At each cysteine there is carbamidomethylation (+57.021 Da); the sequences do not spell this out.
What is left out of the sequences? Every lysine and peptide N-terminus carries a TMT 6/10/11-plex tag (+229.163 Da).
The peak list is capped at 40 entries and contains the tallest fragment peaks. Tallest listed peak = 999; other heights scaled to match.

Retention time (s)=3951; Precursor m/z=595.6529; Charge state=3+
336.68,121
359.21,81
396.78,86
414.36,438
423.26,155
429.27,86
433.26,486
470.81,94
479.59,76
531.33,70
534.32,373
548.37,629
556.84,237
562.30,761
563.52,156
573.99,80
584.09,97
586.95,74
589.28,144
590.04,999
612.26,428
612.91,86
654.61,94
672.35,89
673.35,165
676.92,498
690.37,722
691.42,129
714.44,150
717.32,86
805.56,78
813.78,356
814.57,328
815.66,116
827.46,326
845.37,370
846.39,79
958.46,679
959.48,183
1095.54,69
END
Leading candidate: QACQQLHQEGK 0.99
Chemical formula: C69[13C]8H127N21[15N]2O23S; Calculated monoisotopic mass: 1783.9405 Da; Intensity explained: 67%; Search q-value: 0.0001; Protein: Aflatoxin B1 aldehyde reductase member 2 (Akr7a2, Q8CG45); Location: 162-172; Specificity: one end was not made by the enzyme; Order not shown by the fragments: G10-K11
Interpreted peaks:
562.30	y3
690.37	y4
958.46	b6
548.37	b7++
676.92	b9++
433.26	y2
414.36	y5++
612.26	b8++
845.37	b5
827.46	y5
959.48	b6 13C
673.35	y4-NH3
423.26	b5++
714.44	y10++
589.28	b3
691.42	y4 13C
470.81	y6++ or b6-H2O++
672.35	y4-H2O
717.32	b4
429.27	b2
359.21	y1-NH3 or b4++
846.39	b5 13C
479.59	b6++
1095.54	b7

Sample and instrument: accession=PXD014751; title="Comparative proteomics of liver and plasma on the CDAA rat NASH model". The sample material stems from Rattus norvegicus. Sample conditions: strain: Han Wistar (RjHan:WI); time: 12 weeks on diet; diet: CDAA and CSAA animals mixed in one TMT plex. Cleavage enzyme: trypsin. MS2 spectra: CID, acquired on Orbitrap Fusion Lumos. Fragment masses are of low resolution, good to about 0.5 m/z.